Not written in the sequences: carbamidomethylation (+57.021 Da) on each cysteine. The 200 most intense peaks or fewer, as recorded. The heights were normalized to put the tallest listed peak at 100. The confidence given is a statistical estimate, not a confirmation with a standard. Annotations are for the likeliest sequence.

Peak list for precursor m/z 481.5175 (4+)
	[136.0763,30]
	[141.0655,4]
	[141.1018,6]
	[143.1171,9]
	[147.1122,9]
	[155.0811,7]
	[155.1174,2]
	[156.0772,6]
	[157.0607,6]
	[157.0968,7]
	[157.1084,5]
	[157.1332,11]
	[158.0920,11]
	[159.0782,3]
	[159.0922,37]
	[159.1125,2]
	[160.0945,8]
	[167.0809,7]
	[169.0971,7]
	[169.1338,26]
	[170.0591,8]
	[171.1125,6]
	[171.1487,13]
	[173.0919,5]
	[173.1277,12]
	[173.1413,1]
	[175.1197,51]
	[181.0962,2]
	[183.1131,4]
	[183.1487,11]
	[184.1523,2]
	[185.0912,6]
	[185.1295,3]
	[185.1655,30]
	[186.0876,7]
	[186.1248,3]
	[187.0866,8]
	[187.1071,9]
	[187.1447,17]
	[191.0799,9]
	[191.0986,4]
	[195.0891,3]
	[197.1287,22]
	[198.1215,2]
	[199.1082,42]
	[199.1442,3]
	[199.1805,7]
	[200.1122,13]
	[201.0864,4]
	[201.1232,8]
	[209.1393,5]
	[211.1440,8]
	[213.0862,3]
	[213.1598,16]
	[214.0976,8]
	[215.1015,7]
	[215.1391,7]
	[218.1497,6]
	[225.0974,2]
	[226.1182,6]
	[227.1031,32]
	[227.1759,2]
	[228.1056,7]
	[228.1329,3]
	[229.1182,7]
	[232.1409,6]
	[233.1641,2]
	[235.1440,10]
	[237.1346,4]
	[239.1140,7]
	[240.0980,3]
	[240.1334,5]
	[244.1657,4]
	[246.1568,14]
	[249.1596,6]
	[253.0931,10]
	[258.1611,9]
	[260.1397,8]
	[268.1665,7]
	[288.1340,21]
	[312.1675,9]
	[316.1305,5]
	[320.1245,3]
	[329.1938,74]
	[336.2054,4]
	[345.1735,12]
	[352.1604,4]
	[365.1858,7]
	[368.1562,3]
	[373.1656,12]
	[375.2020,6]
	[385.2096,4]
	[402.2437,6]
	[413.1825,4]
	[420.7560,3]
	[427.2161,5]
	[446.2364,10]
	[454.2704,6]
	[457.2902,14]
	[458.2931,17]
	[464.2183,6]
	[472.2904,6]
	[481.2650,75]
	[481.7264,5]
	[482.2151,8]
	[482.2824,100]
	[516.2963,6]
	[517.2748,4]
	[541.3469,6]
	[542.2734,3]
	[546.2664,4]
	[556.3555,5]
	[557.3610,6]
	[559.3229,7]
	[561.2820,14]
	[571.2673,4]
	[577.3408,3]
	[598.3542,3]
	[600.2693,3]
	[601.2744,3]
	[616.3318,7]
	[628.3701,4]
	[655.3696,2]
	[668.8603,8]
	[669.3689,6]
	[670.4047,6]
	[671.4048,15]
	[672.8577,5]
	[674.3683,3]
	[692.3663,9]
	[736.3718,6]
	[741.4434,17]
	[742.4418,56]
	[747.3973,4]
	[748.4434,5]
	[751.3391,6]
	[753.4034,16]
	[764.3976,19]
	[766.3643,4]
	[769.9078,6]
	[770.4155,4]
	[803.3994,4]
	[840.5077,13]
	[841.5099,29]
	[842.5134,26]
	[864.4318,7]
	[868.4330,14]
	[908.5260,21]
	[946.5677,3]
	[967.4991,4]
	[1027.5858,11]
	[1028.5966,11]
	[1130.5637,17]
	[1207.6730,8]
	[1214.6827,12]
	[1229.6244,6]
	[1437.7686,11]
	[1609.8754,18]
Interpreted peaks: 175.1197 = y1 +R, 541.3469 = y4 +PLR, 908.5260 = y7 +HVM, 1207.6730 = y10 +AID, 668.8603 = y11 2+ +E, 446.2364 = y11 3+, 1437.7686 = y12 +T, 769.9078 = y13 2+ +T, 1609.8754 = y14 +A, 201.1232 = b2 +VT, 157.1084 = y1-H2O, 158.0920 = y1-NH3, 655.3696 = y5-NH3, 183.1131 = b2-H2O, 173.1277 = a2, 770.4155 = y13 2+ 13C
Rank 1: VTLATTEAIDHVMPLRR [0.90]
Precursor mass error: +0.1 ppm | Intensity explained: 11% | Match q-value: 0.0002 | Neutral mass: 1922.041 Da | Order not fixed by the main ion series: V1-T2, A8-D10, H11-M13, P14-R16

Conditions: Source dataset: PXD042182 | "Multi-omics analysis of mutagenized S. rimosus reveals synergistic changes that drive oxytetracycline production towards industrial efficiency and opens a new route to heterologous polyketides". The sample was obtained from Streptomyces rimosus subsp. rimosus. Recorded for this sample: material: cells. The enzyme used for digestion was trypsin. The peptides were measured on Q Exactive HF. Peaks come from MaxQuant's processed lists, in which most multiply charged fragments are given as 1+.